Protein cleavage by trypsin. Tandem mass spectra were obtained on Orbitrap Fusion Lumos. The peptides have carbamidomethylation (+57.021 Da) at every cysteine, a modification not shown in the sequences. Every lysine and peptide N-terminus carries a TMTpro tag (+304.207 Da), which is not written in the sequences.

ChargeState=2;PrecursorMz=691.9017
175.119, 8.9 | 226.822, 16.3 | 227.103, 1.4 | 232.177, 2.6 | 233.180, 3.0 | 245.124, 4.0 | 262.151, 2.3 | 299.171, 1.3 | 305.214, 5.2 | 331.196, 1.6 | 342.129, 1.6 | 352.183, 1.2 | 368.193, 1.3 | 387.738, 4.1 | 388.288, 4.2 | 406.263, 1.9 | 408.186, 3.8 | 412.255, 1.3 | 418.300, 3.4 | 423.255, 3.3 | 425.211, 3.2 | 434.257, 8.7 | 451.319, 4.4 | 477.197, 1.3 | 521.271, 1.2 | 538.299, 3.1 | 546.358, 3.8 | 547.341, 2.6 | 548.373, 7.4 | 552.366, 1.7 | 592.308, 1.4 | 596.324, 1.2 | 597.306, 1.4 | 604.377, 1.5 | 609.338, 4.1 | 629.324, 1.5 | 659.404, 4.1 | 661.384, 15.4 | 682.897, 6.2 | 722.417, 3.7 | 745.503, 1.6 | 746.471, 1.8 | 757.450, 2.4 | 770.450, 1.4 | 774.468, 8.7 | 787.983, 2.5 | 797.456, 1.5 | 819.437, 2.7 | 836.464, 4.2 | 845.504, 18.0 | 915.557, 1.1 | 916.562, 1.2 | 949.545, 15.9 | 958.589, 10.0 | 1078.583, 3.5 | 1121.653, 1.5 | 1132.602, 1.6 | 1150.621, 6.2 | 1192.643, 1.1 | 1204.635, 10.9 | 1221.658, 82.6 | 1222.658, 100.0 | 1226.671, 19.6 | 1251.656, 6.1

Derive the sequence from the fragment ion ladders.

At charge 2+, a precursor m/z of 691.9017 gives a neutral mass of 1381.789 Da.

The y-ion series, read from the C-terminus, with a start of 19.018 (water plus a proton):
y1 175.119: +156.101 = R
y2 262.151: +87.032 = S
y3 425.211: +163.060 = Y
y4 538.299: +113.088 = L/I
y5 609.338: +71.039 = A
y6 722.417: +113.079 = L/I
y7 836.464: +114.047 = N
y8 949.545: +113.081 = L/I
Going from the last y ion to the whole peptide (MH+): 433.25 = E with the terminal +304.21

The b-ion series, read from the N-terminus, with a start of 1.007 (one proton):
b1 434.257: +433.250 = E with the terminal +304.21
b2 547.341: +113.084 = L/I
b3 661.384: +114.043 = N
b4 774.468: +113.084 = L/I
b5 845.504: +71.036 = A
b6 958.589: +113.085 = L/I
b7 1121.653: +163.064 = Y
Subtracting water and the last b ion from MH+: 243.13 = a gap that could be R + S

ELNLALYSR, calculated mass 1381.789 Da, is the peptide that was matched. The masses do not tell L from I, so that choice is not read from the ladders.

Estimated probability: 0.99
Identified fragments: 175.119: y1+; 262.151: y2+; 425.211: y3+; 538.299: y4+; 609.338: y5+; 722.417: y6+; 836.464: y7+; 949.545: y8+; 434.257: b1+; 547.341: b2+; 661.384: b3+; 774.468: b4+; 845.504: b5+; 958.589: b6+; 1121.653: b7+; 245.124: y2-NH3+; 408.186: y3-NH3+; 521.271: y4-NH3+; 592.308: y5-NH3+; 819.437: y7-NH3+; 406.263: a1+; 746.471: a4+; 682.897: precursor-H2O++; 299.171: int. NLA; 412.255: int. LNLA; 305.214: tag ion